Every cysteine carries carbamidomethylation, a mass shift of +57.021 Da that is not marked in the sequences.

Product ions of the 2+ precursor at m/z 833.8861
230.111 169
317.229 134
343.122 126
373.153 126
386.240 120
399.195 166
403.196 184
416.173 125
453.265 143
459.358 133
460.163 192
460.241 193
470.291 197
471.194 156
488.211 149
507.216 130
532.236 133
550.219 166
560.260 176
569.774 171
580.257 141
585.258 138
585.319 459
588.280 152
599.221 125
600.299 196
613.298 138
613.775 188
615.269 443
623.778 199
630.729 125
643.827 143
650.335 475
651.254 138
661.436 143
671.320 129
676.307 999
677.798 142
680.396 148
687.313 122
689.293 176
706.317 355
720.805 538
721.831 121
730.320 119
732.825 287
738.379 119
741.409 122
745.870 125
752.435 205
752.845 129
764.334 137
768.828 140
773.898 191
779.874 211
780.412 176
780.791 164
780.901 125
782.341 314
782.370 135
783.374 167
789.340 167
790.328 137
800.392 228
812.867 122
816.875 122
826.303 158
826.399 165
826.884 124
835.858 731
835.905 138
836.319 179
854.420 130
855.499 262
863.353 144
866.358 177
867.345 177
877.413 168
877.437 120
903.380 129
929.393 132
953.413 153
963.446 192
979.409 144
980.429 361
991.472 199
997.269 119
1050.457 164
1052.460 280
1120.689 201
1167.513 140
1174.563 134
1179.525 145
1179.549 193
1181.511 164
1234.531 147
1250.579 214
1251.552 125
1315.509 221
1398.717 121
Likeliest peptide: LIKDDEYNPCQGSK
Conf.: good
Mods: only the fixed ones
Calculated monoisotopic mass: 1665.7668 Da
Intensity explained: 14%
Organism: Homo sapiens
Observed mass: 1665.758 Da
Fragment ions: 676.307 -> y_6; 953.413 -> y_8; 720.805 -> y_12(2+); 585.319 -> b_5; 877.437 -> b_7; 991.472 -> b_8; 768.828 -> y_13-NH3(2+); 453.265 -> b_4-NH3

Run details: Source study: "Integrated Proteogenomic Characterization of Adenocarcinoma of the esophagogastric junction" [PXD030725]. Sample: Homo sapiens. Conditions of this sample: material: esophagogastric junction tissue. For digestion, trypsin was used. MS instrument: autoflex.